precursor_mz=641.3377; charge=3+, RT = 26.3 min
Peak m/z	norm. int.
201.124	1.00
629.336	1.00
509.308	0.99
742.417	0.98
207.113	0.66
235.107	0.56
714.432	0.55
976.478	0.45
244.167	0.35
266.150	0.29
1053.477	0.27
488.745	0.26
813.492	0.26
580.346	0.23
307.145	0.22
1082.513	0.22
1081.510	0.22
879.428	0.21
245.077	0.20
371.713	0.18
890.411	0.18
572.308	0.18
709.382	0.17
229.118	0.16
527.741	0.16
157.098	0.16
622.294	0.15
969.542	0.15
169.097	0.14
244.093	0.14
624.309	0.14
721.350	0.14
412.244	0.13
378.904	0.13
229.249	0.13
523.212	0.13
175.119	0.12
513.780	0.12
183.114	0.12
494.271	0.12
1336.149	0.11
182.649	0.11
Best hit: RSASVAGIVGADEEAPPAPK (high)
Precursor mass error: +0.4 ppm | Cleavages seen: 9 of 19 | Measured neutral mass: 1920.991 Da | Order not shown by the fragments: R1-A6, G10-A11, D12-E13, P16-A18, P19-K20
Peak annotations: 244.167 = y2, 509.308 = y5, 580.346 = y6, 709.382 = y7, 1081.510 = y11, 572.308 = b6, 629.336 = b7, 742.417 = b8, 371.713 = b8²⁺, 969.542 = b11, 412.244 = b9-H2O²⁺, 879.428 = b19-H2O²⁺, 244.093 = int GAD, 266.150 = int APP, 1082.513 = y11 iso1

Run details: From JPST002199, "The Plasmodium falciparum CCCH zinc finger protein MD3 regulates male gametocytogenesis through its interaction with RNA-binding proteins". The study asks how the CCCH zinc finger protein MD3 controls male gametocyte development in Plasmodium falciparum. Proximity labelling (BioID) of MD3 in gametocytes, followed by mass spectrometry of the biotinylated proteins, was used to map its interaction network. BioID proximity labelling in gametocytes, streptavidin enrichment of biotinylated proteins, then LC-MS/MS proteomics. Sample details: organism: Plasmodium falciparum. Digest: trypsin. The experiment used HCD for fragmentation.